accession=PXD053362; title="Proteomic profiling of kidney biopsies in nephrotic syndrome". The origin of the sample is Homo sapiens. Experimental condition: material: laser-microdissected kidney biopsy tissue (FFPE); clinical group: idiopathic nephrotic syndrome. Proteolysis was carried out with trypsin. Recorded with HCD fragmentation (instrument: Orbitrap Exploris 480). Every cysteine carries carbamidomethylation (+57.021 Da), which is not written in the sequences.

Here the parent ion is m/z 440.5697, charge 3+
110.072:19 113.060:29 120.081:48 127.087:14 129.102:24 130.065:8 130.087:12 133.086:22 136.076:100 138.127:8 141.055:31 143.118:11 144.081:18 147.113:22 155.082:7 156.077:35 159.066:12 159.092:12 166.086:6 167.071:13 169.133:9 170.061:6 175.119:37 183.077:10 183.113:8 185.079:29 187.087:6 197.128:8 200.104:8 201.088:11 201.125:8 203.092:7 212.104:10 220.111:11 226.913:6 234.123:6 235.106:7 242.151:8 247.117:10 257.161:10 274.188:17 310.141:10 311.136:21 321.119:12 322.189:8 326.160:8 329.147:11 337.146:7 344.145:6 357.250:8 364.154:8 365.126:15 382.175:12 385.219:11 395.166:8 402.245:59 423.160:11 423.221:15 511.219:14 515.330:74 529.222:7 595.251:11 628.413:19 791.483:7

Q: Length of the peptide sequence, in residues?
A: 11 residues in total.

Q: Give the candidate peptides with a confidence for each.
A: EAQAEYLLQVR (very high, 99%)

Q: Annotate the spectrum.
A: 136.076 (imm Y) | 515.330 (y4) | 402.245 (y3) | 175.119 (y1) | 311.136 (b3-H2O) | 628.413 (y5) | 274.188 (y2) | 511.219 (b5-H2O) | 382.175 (b4-H2O) | 329.147 (b3) | 201.088 (b2) | 385.219 (y3-NH3) | 257.161 (y2-NH3) | 183.077 (b2-H2O) | 200.104 (AQ internal) | 242.151 (LQ internal) | 791.483 (y6) | 529.222 (b5)

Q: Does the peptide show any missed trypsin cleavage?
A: Missed cleavages: none.